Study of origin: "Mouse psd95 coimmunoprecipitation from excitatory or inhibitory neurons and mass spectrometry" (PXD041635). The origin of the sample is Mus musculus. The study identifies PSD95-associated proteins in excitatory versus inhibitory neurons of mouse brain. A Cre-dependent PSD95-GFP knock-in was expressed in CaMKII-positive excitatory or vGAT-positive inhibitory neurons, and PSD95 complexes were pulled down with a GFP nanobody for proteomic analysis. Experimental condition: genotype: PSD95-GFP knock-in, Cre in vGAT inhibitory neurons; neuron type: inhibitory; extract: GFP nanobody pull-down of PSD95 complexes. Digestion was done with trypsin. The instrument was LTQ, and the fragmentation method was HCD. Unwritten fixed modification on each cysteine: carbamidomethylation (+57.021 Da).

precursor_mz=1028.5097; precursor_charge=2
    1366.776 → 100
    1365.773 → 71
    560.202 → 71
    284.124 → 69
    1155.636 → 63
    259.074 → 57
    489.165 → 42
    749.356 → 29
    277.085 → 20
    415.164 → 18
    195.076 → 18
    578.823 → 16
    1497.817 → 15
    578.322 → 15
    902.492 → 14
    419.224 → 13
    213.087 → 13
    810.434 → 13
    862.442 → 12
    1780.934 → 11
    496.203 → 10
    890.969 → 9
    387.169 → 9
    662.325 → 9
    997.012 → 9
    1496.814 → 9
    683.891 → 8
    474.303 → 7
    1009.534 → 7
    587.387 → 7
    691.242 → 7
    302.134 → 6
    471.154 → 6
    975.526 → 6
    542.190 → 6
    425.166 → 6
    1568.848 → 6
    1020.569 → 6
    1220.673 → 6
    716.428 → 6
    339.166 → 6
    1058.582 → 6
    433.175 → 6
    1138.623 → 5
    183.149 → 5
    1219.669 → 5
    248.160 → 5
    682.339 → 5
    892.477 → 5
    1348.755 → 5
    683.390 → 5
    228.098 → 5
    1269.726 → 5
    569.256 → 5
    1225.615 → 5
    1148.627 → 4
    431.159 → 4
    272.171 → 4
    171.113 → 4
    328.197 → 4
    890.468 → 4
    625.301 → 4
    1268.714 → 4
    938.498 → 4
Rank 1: (ac)-SM(ox)PDAMPLPGVGEELKQAK
P(correct): 99%
Modified residues: acetylation on the N-terminus and oxidation on M2 | Chemical formula: C88H146N22O30S2 | Calculated monoisotopic mass: 2055.0017 Da | Matched intensity: 75% | Bonds covered: 11 of 18 | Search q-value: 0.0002 | From protein: S-adenosylhomocysteine hydrolase-like protein 1 (Ahcyl1, Q80SW1) | Location: 2-20 | Organism: Mus musculus | Precursor neutral mass: 2055.005 Da | Stretches of unproven order: S1-M2, P3-D4, G10-V11, G12-E13, K16-K19
Fragment assignments: y4 at 474.303, y5 +L at 587.387, y6 +E at 716.428, y8 +GE at 902.492, y10 +GV at 1058.582, y11 +P at 1155.636, y11²⁺ at 578.322, y12 +L at 1268.714, y13 +P at 1365.773, y13²⁺ at 683.390, y14 +M at 1496.814, y17²⁺ +PDA at 890.468, b2 +(ac)-SM(ox) at 277.085, b4 +PD at 489.165, b5 +A at 560.202, b6 +M at 691.242, y3-H2O at 328.197, y13-NH3 at 1348.755, b2-CH4SO at 213.087, b2-H2O at 259.074, b4-CH4SO at 425.166, b4-H2O at 471.154, b5-CH4SO at 496.203, b5-H2O at 542.190, internal-PDA at 284.124, internal-PDAM at 415.164, internal-M(ox)PDA at 431.159, internal-PGVGEE at 569.256, internal-PDAMPL at 625.301, y11²⁺ iso1 at 578.823, y13²⁺ iso1 at 683.891, y12 iso1 at 1269.726, y13 iso1 at 1366.776, y14 iso1 at 1497.817